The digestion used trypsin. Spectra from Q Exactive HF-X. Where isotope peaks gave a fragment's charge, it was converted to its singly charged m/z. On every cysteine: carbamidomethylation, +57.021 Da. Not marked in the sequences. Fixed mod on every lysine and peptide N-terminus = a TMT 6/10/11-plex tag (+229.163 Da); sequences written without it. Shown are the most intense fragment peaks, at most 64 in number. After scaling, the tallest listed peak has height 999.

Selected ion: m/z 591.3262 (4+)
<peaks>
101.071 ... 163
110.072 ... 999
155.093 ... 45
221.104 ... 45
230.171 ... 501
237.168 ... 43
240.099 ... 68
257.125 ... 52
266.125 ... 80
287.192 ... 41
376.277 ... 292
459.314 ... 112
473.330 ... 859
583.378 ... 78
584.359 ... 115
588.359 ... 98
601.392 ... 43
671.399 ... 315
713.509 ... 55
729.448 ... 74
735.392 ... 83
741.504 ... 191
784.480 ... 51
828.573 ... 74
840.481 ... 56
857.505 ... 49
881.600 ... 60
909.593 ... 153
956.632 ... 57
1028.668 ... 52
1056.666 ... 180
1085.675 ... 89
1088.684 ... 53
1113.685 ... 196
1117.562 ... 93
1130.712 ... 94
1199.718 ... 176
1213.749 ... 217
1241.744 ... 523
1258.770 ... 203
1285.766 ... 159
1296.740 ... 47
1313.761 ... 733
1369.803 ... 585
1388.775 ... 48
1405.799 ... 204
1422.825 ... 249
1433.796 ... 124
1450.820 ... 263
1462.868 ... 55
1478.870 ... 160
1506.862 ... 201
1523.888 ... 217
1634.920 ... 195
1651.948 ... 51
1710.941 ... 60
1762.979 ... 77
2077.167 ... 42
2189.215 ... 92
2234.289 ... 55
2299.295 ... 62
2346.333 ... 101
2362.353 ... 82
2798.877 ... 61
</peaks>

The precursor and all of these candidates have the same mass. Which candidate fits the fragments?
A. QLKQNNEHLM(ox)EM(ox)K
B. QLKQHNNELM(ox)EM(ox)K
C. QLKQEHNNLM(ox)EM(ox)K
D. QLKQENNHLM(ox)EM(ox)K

The answer is D, QLKQENNHLM(ox)EM(ox)K. Looking at matched b and y ions, we get 6 for A, 5 for B, 6 for C and 8 for D.

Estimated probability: 99%
Fragment annotation: H immonium = 110.072, b7 = 1313.761, tag ion = 230.171, y1 = 376.277, b8 = 1450.820, a8 = 1422.825, b6 = 1199.718, Q immonium = 101.071, a7 = 1285.766, b8-NH3 = 1433.796, y2-CH4SO = 459.314, y3-CH4SO = 588.359, b5 = 1085.675, y4-CH4SO = 735.392, b3 = 828.573, b10 = 1710.941, b4 = 956.632, b7-NH3 = 1296.740